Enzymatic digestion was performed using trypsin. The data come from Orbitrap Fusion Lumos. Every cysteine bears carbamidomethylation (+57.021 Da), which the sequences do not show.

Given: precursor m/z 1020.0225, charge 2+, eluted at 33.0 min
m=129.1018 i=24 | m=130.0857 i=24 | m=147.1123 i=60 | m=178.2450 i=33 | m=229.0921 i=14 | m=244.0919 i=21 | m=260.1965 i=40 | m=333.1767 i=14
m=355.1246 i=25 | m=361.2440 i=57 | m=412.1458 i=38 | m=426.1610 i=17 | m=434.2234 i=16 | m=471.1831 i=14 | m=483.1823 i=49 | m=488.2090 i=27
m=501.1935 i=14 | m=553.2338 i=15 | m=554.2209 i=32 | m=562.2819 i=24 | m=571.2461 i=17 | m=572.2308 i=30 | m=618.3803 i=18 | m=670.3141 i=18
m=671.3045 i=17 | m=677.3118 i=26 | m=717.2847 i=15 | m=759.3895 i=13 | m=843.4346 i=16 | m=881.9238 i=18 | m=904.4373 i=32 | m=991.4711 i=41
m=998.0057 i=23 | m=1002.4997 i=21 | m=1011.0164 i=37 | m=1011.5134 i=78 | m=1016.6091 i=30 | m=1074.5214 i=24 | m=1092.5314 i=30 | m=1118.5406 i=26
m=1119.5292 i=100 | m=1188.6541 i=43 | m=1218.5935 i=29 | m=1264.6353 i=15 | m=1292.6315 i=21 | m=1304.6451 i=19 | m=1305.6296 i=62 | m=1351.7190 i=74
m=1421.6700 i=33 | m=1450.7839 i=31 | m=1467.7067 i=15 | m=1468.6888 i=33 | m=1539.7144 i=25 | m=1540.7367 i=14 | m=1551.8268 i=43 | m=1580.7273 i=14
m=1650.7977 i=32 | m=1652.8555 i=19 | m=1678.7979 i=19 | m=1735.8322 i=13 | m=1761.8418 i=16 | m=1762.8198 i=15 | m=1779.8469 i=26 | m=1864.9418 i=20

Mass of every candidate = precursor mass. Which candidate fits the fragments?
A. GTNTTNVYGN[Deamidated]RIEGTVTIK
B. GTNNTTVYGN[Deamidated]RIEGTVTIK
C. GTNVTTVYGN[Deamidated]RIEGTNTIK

Answer: B

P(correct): 0.98
Fragment ions: [(1011.5134, "parent-NH3²⁺"), (1351.7190, "y12"), (147.1123, "y1"), (361.2440, "y3"), (1188.6541, "y11"), (1551.8268, "y14"), (260.1965, "y2"), (1011.0164, "parent-H2O²⁺"), (1421.6700, "b13"), (1650.7977, "a16"), (1450.7839, "y13"), (572.2308, "b6-NH3"), (1016.6091, "y9"), (488.2090, "b5"), (1779.8469, "b17"), (130.0857, "y1-NH3"), (129.1018, "y1-H2O"), (1292.6315, "b12"), (1678.7979, "b16"), (670.3141, "b7-H2O"), (618.3803, "y6"), (671.3045, "b7-NH3"), (571.2461, "b6-H2O"), (1761.8418, "b17-H2O"), (1762.8198, "b17-NH3"), (229.0921, "int NN"), (471.1831, "b5-NH3")]